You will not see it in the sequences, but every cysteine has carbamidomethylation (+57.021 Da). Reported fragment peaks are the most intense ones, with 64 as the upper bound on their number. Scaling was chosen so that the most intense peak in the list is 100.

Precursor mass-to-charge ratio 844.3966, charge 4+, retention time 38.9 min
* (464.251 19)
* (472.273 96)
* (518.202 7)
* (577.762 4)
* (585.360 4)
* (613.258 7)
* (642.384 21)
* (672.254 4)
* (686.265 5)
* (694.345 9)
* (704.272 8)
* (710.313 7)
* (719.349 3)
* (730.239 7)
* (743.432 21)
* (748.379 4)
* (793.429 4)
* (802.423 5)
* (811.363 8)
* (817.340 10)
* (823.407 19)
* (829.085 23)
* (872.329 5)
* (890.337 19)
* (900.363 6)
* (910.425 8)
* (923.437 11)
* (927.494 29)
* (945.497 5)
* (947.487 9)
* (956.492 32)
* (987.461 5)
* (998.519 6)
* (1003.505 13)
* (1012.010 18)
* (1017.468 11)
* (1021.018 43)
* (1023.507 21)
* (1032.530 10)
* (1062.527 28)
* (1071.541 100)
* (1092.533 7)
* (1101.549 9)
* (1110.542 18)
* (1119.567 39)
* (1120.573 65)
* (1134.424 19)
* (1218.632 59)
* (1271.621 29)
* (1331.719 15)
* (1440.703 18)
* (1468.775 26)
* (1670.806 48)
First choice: AESETGEEGPM[Oxidation]VTESDIQHIVSSW[Oxidation]TGIPVEK
Probability correct: 80%
Also possible: AESETGEEGP[Oxidation]MVTESDIQHIVSSW[Oxidation]TGIPVEK, probability 5%
Same sequence; the site is what is uncertain.
Source protein: Chaperone protein ClpC1, chloroplastic (CLPC1, Q9FI56) | Protein's organism: Arabidopsis thaliana | Neutral mass: 3373.557 Da
Peak assignments, assuming the first:
y8-H2O++	464.251
y4	472.273
b5	518.202
y5	585.360
y6	642.384
b7-H2O	686.265
b7	704.272
y7	743.432
y22+++	829.085
b9-H2O	872.329
b9	890.337
y8-H2O	927.494
y8	945.497
y17-H2O++	947.487
y17++	956.492
y18-H2O++	1012.010
y18++	1021.018
y9	1032.530
y19-H2O++	1062.527
y19++	1071.541
y10-H2O	1101.549
y10	1119.567
b11	1134.424
y11	1218.632
y23++	1271.621
y12	1331.719
y13	1468.775

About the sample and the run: Sample source (organism): Arabidopsis thaliana. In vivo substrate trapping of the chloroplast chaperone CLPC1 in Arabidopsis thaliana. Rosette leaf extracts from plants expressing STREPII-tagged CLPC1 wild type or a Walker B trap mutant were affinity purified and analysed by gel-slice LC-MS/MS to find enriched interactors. Recorded for this sample: material: rosette leaf, StrepTactin affinity eluate. The protease used was trypsin. The measurements were made on Q Exactive.